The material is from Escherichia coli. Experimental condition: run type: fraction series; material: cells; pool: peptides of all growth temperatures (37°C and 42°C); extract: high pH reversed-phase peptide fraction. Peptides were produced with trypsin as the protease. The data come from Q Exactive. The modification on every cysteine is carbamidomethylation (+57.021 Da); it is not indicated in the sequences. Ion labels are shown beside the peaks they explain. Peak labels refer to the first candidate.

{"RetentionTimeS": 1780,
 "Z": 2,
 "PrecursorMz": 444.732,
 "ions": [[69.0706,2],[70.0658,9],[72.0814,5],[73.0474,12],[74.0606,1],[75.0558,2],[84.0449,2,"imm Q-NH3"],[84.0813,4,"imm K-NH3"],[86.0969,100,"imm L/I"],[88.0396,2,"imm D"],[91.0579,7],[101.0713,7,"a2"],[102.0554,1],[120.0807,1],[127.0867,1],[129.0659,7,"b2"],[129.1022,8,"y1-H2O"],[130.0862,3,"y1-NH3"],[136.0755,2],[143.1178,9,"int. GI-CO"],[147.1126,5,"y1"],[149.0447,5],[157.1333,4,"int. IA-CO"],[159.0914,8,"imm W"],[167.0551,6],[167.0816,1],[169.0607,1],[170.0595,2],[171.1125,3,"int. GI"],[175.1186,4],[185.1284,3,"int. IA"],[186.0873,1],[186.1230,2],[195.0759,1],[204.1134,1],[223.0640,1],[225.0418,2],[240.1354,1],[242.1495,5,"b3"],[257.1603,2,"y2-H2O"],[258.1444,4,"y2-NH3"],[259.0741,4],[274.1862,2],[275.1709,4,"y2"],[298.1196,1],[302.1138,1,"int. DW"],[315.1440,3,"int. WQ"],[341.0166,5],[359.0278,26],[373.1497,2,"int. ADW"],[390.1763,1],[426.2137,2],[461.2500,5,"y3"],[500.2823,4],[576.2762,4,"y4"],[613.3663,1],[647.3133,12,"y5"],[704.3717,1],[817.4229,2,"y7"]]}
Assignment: AGIADWQK (confidence 99%)
Chemical formula: C40H61N11O12
Calculated mass: 887.4501 Da
Explained intensity: 63%
Protein: Penicillin-binding protein activator LpoA (lpoA, P45464)
Protein's organism: Escherichia coli
Order taken from the database: none